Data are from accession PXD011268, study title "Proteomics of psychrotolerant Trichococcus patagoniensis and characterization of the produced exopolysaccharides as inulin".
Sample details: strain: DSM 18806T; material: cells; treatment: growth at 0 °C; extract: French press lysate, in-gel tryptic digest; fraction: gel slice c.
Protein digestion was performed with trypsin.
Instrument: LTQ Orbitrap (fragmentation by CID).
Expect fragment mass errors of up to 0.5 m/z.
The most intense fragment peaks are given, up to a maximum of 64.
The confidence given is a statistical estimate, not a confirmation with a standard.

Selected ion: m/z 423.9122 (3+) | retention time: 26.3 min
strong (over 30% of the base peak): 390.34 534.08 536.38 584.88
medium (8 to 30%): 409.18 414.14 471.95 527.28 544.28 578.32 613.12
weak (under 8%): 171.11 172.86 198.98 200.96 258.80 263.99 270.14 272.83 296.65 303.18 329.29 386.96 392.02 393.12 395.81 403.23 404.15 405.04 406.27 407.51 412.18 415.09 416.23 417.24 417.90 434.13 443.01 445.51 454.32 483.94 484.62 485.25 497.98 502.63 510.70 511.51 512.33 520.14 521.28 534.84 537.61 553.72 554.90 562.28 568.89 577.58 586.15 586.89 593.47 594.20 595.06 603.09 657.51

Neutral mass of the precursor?
Subtract 1.00728 from the m/z and multiply the result by 3: 1268.715 Da.

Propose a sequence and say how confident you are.
1) TPEDGLLQLRK 99%

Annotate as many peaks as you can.
303.18  y2
416.23  y3
544.28  y4
329.29  y5²⁺
414.14  y7²⁺
471.95  y8²⁺
536.38  y9²⁺
584.88  y10²⁺
390.34  y10³⁺
198.98  b2
613.12  b6
562.28  b10²⁺
171.11  a2
527.28  y4-NH3 or y9-H2O²⁺

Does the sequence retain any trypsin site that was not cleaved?
1, namely after R10.